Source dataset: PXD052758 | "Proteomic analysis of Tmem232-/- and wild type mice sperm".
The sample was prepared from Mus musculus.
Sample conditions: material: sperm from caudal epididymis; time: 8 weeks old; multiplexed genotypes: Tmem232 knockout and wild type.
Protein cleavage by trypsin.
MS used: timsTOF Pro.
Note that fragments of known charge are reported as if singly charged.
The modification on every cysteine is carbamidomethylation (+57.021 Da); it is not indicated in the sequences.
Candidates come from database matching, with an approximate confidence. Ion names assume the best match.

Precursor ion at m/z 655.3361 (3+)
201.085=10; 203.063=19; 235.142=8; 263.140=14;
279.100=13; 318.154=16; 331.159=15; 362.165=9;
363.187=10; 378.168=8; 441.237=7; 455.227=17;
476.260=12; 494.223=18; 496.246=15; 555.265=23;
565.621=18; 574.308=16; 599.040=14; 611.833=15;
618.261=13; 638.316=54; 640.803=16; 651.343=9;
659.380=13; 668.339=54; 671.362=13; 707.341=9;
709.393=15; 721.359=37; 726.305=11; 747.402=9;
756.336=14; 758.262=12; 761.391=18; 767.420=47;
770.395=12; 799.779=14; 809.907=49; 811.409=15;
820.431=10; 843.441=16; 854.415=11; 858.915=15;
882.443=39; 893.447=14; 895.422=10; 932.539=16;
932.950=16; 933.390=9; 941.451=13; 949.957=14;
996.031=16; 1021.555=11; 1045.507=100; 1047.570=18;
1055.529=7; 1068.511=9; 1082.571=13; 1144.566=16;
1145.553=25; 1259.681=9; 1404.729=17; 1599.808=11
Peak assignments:
  378.168 internal-YVD
  555.265 y(4)
  668.339 y(5)
  707.341 b(6)
  767.420 y(6)
  809.907 y(13)^2+
  820.431 b(7)
  882.443 y(7)
  932.950 y(15)^2+
  1045.507 y(8)
  1082.571 b(9)
  1144.566 y(9)
  1404.729 y(11)
Candidate: VT(-18.01)YVDFLVYDVLDQHR
Estimated probability: 85%
Monoisotopic mass: 1962.9840 Da
Error: +1.3 ppm
Share of listed intensity explained: 35%
Backbone bonds with an ion: 10 of 15
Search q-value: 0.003
From protein: Glutathione S-transferase Mu 2 (Gstm2, P15626)